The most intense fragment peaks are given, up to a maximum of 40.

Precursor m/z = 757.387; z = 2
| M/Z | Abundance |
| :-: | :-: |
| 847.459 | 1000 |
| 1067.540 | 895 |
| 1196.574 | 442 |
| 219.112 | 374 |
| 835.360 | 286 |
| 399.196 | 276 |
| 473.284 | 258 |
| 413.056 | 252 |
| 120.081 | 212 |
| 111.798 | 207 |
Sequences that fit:
1. FAVEGYSSTVGGAIR: 0.90
Mods: none
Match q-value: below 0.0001
Protein match: SRCR domain-containing protein (CHLRE_02g097213v5, A0A2K3E210)
Taxon: Chlamydomonas reinhardtii
Neutral mass: 1512.759 Da
Order taken from the database: F1-A2, G5-Y6, S7-V10, G11-R15
Annotation:
- 473.284: y5
- 847.459: y9
- 1067.540: y11
- 1196.574: y12
- 219.112: b2
- 120.081: immonium F

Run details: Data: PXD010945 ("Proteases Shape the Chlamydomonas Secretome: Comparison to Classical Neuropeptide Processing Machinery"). Organism: Chlamydomonas reinhardtii. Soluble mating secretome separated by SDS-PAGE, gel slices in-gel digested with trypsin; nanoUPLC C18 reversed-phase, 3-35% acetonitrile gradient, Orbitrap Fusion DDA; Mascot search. Sample details: material: soluble secretome of mating gametes; extract: SDS-PAGE gel slice, tryptic digest. enzyme=trypsin. Data acquired on Orbitrap Fusion.